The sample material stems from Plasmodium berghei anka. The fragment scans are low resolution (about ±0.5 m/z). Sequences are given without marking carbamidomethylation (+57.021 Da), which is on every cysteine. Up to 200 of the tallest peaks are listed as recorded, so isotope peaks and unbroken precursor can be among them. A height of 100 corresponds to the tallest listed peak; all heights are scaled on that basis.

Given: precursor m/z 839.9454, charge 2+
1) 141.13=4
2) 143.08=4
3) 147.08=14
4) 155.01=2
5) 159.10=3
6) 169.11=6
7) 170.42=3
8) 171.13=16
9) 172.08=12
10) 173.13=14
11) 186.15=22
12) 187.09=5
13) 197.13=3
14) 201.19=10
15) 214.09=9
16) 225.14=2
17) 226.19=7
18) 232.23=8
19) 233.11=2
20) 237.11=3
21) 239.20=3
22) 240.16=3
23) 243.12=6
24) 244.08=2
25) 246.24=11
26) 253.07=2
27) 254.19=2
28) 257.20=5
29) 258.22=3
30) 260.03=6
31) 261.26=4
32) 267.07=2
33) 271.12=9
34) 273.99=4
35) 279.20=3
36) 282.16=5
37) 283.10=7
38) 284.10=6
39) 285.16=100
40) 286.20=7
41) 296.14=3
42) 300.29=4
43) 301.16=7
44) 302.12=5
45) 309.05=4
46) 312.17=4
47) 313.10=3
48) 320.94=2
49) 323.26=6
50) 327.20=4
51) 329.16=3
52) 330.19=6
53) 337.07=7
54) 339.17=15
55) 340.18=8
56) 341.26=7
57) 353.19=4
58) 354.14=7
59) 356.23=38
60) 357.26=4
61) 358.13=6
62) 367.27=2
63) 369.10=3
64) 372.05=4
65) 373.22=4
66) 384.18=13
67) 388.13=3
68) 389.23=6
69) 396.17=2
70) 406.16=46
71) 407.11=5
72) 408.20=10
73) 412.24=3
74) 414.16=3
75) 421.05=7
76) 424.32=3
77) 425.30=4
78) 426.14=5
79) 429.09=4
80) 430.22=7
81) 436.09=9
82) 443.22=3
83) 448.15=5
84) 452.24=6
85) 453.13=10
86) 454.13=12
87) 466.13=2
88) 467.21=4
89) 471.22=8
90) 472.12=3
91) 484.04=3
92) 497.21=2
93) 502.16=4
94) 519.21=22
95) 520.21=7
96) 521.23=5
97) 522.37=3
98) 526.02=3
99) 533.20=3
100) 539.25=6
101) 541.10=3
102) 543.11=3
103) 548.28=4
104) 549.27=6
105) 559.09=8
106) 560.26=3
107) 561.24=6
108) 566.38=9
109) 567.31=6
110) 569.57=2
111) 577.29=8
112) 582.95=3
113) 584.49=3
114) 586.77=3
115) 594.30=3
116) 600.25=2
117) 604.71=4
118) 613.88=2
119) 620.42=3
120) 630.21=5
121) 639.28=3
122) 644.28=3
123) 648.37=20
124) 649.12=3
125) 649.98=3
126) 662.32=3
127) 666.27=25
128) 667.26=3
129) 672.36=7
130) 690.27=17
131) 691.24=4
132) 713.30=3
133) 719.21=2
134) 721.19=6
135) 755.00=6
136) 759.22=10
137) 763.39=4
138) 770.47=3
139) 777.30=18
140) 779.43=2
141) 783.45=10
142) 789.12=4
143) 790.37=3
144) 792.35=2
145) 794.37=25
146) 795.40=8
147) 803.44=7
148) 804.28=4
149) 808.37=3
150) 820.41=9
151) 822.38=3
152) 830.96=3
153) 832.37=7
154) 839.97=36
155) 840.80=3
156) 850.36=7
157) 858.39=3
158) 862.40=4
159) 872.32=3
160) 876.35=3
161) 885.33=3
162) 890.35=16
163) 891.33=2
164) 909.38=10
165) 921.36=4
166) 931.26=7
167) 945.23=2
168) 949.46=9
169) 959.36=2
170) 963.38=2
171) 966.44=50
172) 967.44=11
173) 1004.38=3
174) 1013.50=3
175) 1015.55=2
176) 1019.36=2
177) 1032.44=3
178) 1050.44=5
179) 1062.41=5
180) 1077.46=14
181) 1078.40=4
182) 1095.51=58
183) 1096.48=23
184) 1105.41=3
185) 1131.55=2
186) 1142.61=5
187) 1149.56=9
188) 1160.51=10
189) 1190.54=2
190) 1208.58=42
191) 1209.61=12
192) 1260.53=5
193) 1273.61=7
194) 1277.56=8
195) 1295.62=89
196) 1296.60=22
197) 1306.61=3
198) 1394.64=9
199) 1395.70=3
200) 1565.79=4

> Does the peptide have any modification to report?
Nope.

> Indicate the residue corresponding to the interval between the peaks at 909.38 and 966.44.
The difference is 57.06, which corresponds to glycine (G), residue mass 57.02.

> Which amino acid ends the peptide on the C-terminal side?
Lysine, written K.

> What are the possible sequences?
LGNVSIEGDKFICVK - 99%

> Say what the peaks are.
285.16 -> b3+; 1295.62 -> y11+; 1095.51 -> y9+; 966.44 -> y8+; 406.16 -> y3+; 1208.58 -> y10+; 356.23 -> a4+; 794.37 -> y6+; 666.27 -> y5+; 1096.48 -> y9+ isotope; 1296.60 -> y11+ isotope; 519.21 -> y4+; 648.37 -> y11++ or y5-H2O+; 777.30 -> y6-NH3+; 171.13 -> b2+; 147.08 -> y1+; 1077.46 -> y9-H2O+; 384.18 -> b4+; 454.13 -> b5-NH3+; 1209.61 -> y10+ isotope; 967.44 -> y8+ isotope; 246.24 -> y2+; 783.45 -> y14++; 453.13 -> b5-H2O+; 1160.51 -> b11+; 909.38 -> y7+; 566.38 -> b6-H2O+; 949.46 -> y8-NH3+; 1394.64 -> y12+; 795.40 -> y6+ isotope; 471.22 -> b5+; 1277.56 -> y11-H2O+; 1273.61 -> b12+; 520.21 -> y4+ isotope; 257.20 -> a3+; 407.11 -> y3+ isotope; 1142.61 -> b11-H2O+; 143.08 -> a2+; 1565.79 -> y14+; 885.33 -> b9+; 713.30 -> b7+; 1395.70 -> y12+ isotope; 443.22 -> a5+; 1013.50 -> b10+; 472.12 -> b5+ isotope; 388.13 -> y3-H2O+; 667.26 -> y5+ isotope; 267.07 -> b3-H2O+; 1190.54 -> y10-H2O+

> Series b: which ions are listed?
b2, b3, b4, b5, b7, b9, b10, b11 and b12.

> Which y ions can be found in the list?
y1, y2, y3, y4, y5, y6, y7, y8, y9, y10, y11, y12 and y14.